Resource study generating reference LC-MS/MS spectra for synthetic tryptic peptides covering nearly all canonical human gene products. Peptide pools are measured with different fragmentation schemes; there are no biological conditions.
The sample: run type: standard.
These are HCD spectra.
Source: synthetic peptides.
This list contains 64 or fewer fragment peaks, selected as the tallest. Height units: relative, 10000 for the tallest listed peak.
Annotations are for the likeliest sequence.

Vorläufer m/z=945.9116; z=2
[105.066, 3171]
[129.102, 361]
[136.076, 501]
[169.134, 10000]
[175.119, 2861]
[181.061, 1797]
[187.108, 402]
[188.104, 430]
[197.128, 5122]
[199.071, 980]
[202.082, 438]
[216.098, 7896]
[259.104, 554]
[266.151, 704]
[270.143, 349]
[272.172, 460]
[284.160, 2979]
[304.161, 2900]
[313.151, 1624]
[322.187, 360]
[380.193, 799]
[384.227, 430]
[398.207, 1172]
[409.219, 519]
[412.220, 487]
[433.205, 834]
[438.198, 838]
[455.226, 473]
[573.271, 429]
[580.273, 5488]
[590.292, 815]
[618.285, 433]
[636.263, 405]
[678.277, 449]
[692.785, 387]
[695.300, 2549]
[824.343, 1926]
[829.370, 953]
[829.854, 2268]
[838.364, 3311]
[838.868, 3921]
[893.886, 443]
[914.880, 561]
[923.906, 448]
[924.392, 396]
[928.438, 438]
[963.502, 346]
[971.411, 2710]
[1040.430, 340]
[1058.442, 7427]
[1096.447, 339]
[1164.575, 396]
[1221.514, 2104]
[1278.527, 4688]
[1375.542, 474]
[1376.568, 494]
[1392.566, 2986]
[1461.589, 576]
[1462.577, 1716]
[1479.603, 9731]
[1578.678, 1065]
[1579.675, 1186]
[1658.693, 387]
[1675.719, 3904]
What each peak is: 136.076 immonium Y, 169.134 internal PV-CO, 175.119 y1, 187.108 internal VS, 188.104 a2, 197.128 internal PV, 199.071 b2-NH3, 202.082 internal SN, 216.098 b2, 259.104 internal SNG, 266.151 internal PVS-H2O, 284.160 internal PVS, 304.161 y2, 313.151 b3, 384.227 a4, 412.220 b4, 433.205 y3, 455.226 internal PVSNG, 580.273 y4, 618.285 internal PVSNGY, 678.277 y5-NH3, 695.300 y5, 824.343 y6, 829.854 y14-NH3^2, 838.364 y14^2, 838.868 y14^2 M+1, 893.886 y15-NH3^2, 971.411 y7, 1040.430 y8-H2O, 1058.442 y8, 1221.514 y9, 1278.527 y10, 1375.542 y11-NH3, 1392.566 y11, 1461.589 y12-H2O, 1462.577 y12-NH3, 1479.603 y12, 1578.678 y13, 1579.675 y13 M+1, 1658.693 y14-NH3, 1675.719 y14
Possible peptides:
- SQPVSNGYSFEDFEER	confident, 99%
Mass error: +1.0 ppm | Intensity explained: 86% | Order taken from the database: S1-Q2